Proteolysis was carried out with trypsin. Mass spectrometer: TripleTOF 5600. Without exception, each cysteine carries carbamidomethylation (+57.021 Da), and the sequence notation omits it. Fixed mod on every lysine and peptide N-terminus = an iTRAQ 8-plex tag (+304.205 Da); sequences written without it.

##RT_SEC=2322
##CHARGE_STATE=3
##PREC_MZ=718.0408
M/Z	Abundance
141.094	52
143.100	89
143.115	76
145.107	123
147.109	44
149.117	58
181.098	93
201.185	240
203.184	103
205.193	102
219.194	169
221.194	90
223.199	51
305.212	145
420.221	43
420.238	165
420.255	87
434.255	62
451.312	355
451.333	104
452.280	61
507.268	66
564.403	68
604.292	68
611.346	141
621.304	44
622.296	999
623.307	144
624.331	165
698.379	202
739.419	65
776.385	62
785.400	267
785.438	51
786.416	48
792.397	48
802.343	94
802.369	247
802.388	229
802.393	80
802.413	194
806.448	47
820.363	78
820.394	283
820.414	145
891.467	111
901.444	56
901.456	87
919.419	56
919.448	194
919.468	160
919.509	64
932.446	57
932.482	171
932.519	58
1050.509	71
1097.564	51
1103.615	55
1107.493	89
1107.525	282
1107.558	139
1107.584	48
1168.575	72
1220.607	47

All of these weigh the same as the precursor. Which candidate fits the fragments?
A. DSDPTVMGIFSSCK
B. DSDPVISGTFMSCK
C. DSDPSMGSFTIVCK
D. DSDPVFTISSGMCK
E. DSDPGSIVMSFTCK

Candidate A.

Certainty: 90%
Labelled peaks:
| m/z | ion |
|---|---|
| 451.312 | y1 +K |
| 611.346 | y2 +C |
| 698.379 | y3 +S |
| 785.400 | y4 +S |
| 932.482 | y5 +F |
| 420.238 | b1 +D |
| 507.268 | b2 +S |
| 622.296 | b3 +D |
| 820.394 | b5 +PT |
| 919.468 | b6 +V |
| 1050.509 | b7 +M |
| 1107.525 | b8 +G |
| 1220.607 | b9 +I |
| 604.292 | b3-H2O |
| 802.388 | b5-H2O |
| 901.456 | b6-H2O |
| 792.397 | a5 |
| 891.467 | a6 |
| 305.212 | cleaved tag |